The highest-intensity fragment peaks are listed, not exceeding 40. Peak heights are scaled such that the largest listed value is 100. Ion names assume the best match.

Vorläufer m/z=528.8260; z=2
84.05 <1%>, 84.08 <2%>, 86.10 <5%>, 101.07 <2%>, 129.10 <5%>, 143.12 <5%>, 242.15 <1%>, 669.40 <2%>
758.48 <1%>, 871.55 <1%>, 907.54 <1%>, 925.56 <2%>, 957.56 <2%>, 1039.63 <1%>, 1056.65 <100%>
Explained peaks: 758.48 = y6, 669.40 = b6, 925.56 = b8 +KQ, 907.54 = b8-H2O, 143.12 = a2, 84.05 = E-H2O immonium, 84.08 = K-NH3 immonium, 86.10 = L/I immonium, 101.07 = Q immonium
Match: GLQEKLKQL (good)
Mass error: +3.4 ppm; Matched intensity: 17%; Bonds covered: 3 of 8; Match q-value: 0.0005; Organism: Homo sapiens; Order taken from the database: G1-Q3, E4-L6, K7-Q8

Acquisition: The material is from Homo sapiens. Recorded for this sample: run type: fraction series; strain: SK-N-MC expressing HLA-A*02:01; material: cells; health: Ewing sarcoma; treatment: untreated; extract: HLA class I peptides (bb7.2 immunoprecipitation); fraction: 9. The workflow contained no protease digestion step. Instrument: Orbitrap Fusion.